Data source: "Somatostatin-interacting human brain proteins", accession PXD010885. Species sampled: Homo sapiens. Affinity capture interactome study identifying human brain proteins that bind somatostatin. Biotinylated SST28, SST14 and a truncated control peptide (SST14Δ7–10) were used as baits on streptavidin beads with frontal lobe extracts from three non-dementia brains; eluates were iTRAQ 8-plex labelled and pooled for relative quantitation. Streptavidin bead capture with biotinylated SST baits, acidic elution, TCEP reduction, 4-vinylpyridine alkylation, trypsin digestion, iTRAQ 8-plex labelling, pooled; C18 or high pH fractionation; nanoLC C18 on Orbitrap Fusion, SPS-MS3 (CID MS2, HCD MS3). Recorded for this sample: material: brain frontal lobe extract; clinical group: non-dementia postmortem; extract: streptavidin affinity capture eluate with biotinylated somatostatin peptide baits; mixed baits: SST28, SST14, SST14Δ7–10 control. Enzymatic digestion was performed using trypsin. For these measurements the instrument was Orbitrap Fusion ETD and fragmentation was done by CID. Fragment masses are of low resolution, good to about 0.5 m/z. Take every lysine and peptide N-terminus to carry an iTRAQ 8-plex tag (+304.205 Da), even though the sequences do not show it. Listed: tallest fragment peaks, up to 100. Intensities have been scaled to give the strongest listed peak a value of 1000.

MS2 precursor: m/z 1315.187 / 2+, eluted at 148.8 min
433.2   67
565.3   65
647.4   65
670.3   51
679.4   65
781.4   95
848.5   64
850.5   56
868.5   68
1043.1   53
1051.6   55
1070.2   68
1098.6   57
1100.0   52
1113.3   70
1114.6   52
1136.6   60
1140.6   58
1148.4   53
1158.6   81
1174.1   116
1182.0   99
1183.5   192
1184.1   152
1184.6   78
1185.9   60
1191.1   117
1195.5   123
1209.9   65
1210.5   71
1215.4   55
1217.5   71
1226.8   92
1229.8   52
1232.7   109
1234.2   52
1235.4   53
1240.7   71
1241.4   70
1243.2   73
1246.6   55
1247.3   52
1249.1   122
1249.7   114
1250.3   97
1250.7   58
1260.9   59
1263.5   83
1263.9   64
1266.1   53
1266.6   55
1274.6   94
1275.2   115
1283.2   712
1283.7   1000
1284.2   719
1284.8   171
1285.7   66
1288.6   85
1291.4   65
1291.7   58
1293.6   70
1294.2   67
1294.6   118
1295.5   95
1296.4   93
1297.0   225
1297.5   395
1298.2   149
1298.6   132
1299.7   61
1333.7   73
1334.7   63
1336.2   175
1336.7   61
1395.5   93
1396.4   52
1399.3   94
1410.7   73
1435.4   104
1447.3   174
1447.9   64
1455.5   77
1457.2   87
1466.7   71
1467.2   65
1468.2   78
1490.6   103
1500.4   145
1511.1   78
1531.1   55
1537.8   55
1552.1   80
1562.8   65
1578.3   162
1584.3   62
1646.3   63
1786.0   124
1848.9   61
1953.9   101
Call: QGQYSPM[+15.9949]AIEEQVAVIYAGVR, probability 0.90
Modified residues: oxidation on M7
Formula: C109[13C]7H185N30[15N]O36S
Monoisotopic mass: 2628.3524 Da
Backbone bonds with an ion: 7 of 20
Neutral mass: 2628.359 Da
Order not fixed by the main ion series: G2-Y4, P6-A8, E10-V13, A14-I16, Y17-R21
Matched peaks:
y(5): 565.3
y(8): 848.5
y(12): 1333.7
y(17): 1848.9
b(1): 433.2
b(4): 781.4
b(5): 868.5
b(8): 1183.5
b(5)-H2O: 850.5
b(11)-NH3: 1537.8
y(12) M+1: 1334.7